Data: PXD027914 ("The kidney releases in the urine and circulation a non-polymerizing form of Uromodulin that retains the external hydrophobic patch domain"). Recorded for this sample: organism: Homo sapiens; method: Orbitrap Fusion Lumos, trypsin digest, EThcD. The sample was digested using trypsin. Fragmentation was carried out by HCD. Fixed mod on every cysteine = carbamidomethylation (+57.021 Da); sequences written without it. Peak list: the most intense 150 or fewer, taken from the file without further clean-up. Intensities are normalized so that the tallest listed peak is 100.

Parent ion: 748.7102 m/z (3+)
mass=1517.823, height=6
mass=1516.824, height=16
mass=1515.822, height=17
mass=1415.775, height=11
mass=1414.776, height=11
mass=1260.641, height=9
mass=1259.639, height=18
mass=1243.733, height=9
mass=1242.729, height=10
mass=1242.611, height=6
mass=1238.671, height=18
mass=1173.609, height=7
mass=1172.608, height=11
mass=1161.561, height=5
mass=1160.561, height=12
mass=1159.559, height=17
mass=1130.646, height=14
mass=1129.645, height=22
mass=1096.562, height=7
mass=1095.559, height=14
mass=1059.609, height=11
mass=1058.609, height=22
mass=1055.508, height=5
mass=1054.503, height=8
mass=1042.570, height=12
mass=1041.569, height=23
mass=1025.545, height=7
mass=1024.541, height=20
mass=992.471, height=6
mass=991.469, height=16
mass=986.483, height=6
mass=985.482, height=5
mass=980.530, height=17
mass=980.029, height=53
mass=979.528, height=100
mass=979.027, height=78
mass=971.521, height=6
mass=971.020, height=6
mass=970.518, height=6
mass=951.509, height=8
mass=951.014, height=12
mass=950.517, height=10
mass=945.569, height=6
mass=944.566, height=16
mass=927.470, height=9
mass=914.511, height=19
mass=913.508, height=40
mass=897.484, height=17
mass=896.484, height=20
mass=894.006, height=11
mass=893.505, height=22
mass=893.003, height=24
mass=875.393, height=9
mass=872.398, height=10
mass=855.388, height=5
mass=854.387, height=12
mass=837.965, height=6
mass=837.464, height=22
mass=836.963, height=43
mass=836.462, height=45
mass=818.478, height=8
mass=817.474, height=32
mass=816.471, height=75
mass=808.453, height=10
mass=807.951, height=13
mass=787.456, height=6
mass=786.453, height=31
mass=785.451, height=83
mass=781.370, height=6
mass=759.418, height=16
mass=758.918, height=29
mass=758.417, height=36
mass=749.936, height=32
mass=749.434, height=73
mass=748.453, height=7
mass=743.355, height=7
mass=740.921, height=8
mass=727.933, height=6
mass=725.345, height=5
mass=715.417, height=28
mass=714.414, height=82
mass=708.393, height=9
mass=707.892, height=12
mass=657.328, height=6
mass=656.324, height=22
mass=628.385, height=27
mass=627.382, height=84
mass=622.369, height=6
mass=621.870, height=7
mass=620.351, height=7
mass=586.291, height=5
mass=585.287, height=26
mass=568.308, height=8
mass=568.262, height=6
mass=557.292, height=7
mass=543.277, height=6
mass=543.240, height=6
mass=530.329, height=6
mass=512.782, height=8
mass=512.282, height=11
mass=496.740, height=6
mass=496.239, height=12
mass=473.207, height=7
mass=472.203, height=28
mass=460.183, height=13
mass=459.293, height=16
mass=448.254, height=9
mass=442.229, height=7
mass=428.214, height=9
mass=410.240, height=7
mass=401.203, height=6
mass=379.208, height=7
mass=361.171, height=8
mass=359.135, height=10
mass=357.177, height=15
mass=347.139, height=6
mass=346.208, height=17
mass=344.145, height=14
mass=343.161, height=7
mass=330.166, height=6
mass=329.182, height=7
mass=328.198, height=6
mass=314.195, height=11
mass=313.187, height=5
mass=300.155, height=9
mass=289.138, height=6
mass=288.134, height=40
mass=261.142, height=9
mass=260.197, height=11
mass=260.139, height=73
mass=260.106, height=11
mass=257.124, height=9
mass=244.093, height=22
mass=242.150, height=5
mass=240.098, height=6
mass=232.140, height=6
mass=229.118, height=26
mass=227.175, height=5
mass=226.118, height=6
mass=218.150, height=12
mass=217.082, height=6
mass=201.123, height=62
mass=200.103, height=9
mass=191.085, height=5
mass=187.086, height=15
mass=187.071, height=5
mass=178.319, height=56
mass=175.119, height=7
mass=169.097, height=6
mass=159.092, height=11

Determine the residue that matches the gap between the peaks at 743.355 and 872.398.
The residue mass of glutamate (E) is 129.043, which matches the gap of 129.043.

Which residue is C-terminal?
K, that is, lysine.

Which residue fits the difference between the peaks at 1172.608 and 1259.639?
The step is 87.031; serine (S) has residue mass 87.032 and matches it.

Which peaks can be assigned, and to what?
y2 (218.150); y3 (346.208); y4 (459.293); y5 (530.329); y6 (627.382); y6(2+) (314.195); y7 (714.414); y8 (785.451); y9 (913.508); y10 (1041.569); y11 (1172.608); y12 (1259.639); b2 (229.118); b3 (344.145); b4 (472.203); b5 (585.287); b6 (656.324); b7 (743.355); b8 (872.398); b9 (985.482); y3-H2O (328.198); y3-NH3 (329.182); y9-NH3 (896.484); y9-H2O(2+) (448.254); y10-NH3 (1024.541); y10-H2O(2+) (512.282); y12-NH3 (1242.611); b5-NH3 (568.262); b7-H2O (725.345); b8-H2O (854.387); b10-H2O (1054.503); a2 (201.123); a5 (557.292); internal PA (169.097); internal QA (200.103); internal SE (217.082); internal QL (242.150); internal DQ (244.093); internal QQ (257.124); internal MQ (260.106); internal QLA (313.187); internal SEL (330.166); internal SMQ (347.139); internal IDQ (357.177); internal LASE (401.203); internal PALQ (410.240); internal DQLA (428.214); b4 M+1 (473.207); y10-H2O(2+) M+1 (512.782); b5 M+1 (586.291); y6 M+1 (628.385); b6 M+1 (657.328); y7 M+1 (715.417); y8 M+1 (786.453); y8 M+2 (787.456); b8-H2O M+1 (855.388); y9-NH3 M+1 (897.484); y9 M+1 (914.511); b9 M+1 (986.483); y10-NH3 M+1 (1025.545); y10 M+1 (1042.570); b10-H2O M+1 (1055.508); y11 M+1 (1173.609); y12 M+1 (1260.641)

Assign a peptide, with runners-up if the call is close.
  DIDQLASELSMQQASPALQAK (confidence 99%)